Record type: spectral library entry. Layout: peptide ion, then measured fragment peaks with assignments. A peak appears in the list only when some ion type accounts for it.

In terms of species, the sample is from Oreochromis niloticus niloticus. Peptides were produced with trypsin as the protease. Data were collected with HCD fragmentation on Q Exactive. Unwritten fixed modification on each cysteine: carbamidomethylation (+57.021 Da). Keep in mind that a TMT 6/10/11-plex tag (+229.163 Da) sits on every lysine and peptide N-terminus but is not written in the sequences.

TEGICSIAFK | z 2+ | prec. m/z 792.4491
133.043 8 imm(C(cam))
230.171 100 tag ion
331.219 22 b1
376.277 42 y1
460.261 13 b2
517.283 13 b3
523.346 18 y2
594.383 19 y3
630.370 9 b4
794.505 8 y5
877.431 9 b6
954.530 11 y6
1061.551 11 b8
1124.637 9 y8
1208.619 7 b9
Est. probability: 99%

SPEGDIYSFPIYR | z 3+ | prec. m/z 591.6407
120.081 48 imm(F)
136.076 95 imm(Y)
158.092 4 y1-17
173.056 3 int. GD
175.119 20 y1
183.149 14 int. PI-28
211.144 10 int. PI
223.107 4 int. YS-28
230.170 14 tag ion
233.092 3 int. YS-18
251.102 3 int. YS
274.663 9 y4^2
289.207 5 a1
317.202 22 b1
321.155 12 y2-17
338.182 7 y2
399.151 5 int. PEGD
451.266 6 y3
531.292 10 y4-17
543.297 9 b3
548.319 40 y4
600.319 7 b4
695.387 12 y5
715.346 100 b5
782.419 30 y6
800.435 3 a6
828.430 20 b6
945.482 17 y7
1060.512 4 b8-18
Est. probability: 99%